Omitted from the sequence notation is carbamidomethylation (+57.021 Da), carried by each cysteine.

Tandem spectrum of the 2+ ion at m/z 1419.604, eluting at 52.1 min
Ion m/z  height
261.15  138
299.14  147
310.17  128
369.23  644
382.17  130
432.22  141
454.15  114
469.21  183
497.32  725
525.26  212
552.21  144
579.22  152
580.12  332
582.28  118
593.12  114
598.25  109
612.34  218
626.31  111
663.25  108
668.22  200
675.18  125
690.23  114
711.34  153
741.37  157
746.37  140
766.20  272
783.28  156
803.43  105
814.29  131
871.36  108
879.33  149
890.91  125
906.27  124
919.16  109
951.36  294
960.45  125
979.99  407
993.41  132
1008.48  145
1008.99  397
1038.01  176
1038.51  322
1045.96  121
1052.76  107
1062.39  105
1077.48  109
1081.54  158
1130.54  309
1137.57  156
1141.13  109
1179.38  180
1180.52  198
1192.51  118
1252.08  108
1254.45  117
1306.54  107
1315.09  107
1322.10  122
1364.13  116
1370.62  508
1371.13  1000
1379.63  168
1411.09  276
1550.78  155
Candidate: [-17.0265]-QGS[+79.9663]DEWGGPAELGPGEAGPGWQDKPPR (strong)
Modifications: cyclisation to pyroglutamate on the N-terminus and phosphorylation on S3
Elemental formula: C121H173N34O44P
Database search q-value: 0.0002
Protein match: Protein Smaug homolog 2 (SAMD4B, Q5PRF9)
Residues: 170-196
Species: Homo sapiens
Measured neutral mass: 2837.193 Da
Residues the ladder does not order: Q1-S3, D4-E5, P9-G13, P14-A17, G18-Q22, P25-R27
Peak assignments:
369.23,y3
469.21,internal-PGWQ
497.32,y4
580.12,b5
612.34,y5
668.22,b6-H3PO4
746.37,y14 2+
766.20,b6
879.33,b9-H3PO4
979.99,y19 2+
1137.57,y10
1192.51,b12-H3PO4
1252.08,y24 2+
1315.09,y26-H3PO4 2+
1370.62,parent-H3PO4 2+
1371.13,parent-H3PO4 2+ M+1
1411.09,parent-NH3 2+

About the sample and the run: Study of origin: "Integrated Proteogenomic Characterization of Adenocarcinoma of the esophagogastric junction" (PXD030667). The material is from Homo sapiens. Proteogenomic study of adenocarcinoma of the esophagogastric junction (AEG), profiling the proteome and phosphoproteome of tumor tissues and paired normal adjacent tissues from 103 untreated patients. Tumor versus normal differences and proteomic subtypes of tumors were examined. Proteins were proteolysed with trypsin. Spectrometer: autoflex.